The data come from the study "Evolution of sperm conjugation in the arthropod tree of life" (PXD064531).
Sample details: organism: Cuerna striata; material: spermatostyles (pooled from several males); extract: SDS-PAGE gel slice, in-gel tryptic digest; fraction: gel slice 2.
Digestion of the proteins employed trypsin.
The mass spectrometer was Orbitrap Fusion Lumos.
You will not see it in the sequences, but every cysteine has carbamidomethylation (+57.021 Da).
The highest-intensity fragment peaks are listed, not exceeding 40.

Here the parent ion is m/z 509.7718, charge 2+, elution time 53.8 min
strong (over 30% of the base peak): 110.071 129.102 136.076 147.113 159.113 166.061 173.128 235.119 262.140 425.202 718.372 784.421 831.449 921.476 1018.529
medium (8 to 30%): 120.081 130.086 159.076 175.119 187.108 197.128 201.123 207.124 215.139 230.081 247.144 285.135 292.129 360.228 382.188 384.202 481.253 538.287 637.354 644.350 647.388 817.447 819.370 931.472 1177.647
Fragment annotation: y7+ at 921.476, b2+ at 235.119, immonium Y at 136.076, y6+ at 784.421, y1+ at 147.113, y1-H2O+ at 129.102, immonium H at 110.071, y2+ at 262.140, y3+ at 425.202, p+ at 1018.529, y4+ at 538.287, y1-NH3+ at 130.086, y5+ at 637.354, internal HF at 285.135, internal FV at 247.144, immonium F at 120.081, a2+ at 207.124, y6-NH3++ at 384.202, b3+ at 382.188, internal FVL at 360.228, b4+ at 481.253
Top hit: PHFVLYDK
Posterior probability: 99%
Other possibilities: none
Backbone bonds with an ion: 7 of 7 | Stretches of unproven order: none